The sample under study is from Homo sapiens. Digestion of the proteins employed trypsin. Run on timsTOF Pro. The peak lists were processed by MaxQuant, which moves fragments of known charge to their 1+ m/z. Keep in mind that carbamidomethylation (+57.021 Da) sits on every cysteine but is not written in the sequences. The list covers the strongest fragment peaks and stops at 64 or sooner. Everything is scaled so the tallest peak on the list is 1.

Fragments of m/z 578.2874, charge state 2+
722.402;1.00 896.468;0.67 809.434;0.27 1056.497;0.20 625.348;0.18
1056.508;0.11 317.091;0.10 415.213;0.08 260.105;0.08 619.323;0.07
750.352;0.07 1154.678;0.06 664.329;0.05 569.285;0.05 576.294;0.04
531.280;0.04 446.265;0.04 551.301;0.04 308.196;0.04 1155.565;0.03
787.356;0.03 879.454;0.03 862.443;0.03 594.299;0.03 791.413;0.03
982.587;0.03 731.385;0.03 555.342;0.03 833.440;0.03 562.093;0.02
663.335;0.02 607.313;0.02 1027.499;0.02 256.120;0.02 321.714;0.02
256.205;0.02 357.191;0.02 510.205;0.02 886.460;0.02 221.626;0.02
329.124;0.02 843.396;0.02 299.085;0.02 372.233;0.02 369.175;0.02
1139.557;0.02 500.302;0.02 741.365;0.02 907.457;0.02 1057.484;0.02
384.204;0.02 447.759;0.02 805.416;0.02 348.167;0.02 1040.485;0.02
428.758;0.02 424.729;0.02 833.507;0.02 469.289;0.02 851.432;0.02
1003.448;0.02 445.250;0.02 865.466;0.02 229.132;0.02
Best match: VCSSPPIHMK
ID confidence: secure, 99%
Calculated monoisotopic mass: 1154.5576 Da | Precursor error: +2.3 ppm | Explained intensity: 64% | Cleavages seen: 6 of 9 | Protein: Receptor-type tyrosine-protein phosphatase gamma (PTPRG, P23470) | Measured neutral mass: 1154.560 Da | Residues the ladder does not order: P6-I7, H8-K10
Fragment annotation:
y3: 415.213
y5: 625.348
y6: 722.402
y7: 809.434
y8: 896.468
y9: 1056.497
b2: 260.105
b7: 741.365
b3-H2O: 329.124
precursor-H2O++: 569.285
precursor: 1155.565
int. PPI: 308.196
int. SSPP: 369.175
int. PPIHM: 576.294